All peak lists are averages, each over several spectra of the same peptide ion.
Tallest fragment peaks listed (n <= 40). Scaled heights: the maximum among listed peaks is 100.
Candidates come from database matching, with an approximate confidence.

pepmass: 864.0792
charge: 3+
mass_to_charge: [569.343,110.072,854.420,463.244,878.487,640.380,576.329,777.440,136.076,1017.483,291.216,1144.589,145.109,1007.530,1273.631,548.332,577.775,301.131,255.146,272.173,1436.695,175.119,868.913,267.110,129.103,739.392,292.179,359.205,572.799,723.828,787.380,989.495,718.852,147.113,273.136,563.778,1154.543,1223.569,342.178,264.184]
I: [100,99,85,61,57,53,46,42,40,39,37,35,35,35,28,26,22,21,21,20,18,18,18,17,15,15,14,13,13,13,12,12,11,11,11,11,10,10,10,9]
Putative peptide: (itraq4)-FGNIYDYHYEHETHAPLSPR
Match confidence: 99%
Chemical formula: C116[13C]3H164N31[15N]O34
Matched intensity: 93%
Explained peaks:
569.343 y5
110.072 H immonium
854.420 b6
463.244 b3
878.487 y8
640.380 y6
576.329 b4
777.440 y7
136.076 Y immonium
1017.483 b7
1144.589 y10
145.109 tag ion
1007.530 y9
1273.631 y11
548.332 a4
577.775 b8^2
301.131 internal YH
255.146 y2-17
272.173 y2
1436.695 y12
175.119 y1
868.913 y14^2
267.110 internal EH
739.392 b5
292.179 b1
359.205 y3
572.799 y10^2
723.828 b10^2
787.380 y13^2
989.495 a7
718.852 y12^2
273.136 internal YH-28
1154.543 b8
342.178 y3-17
264.184 a1

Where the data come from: Source organism: Plasmodium falciparum. Fragmentation technique: HCD.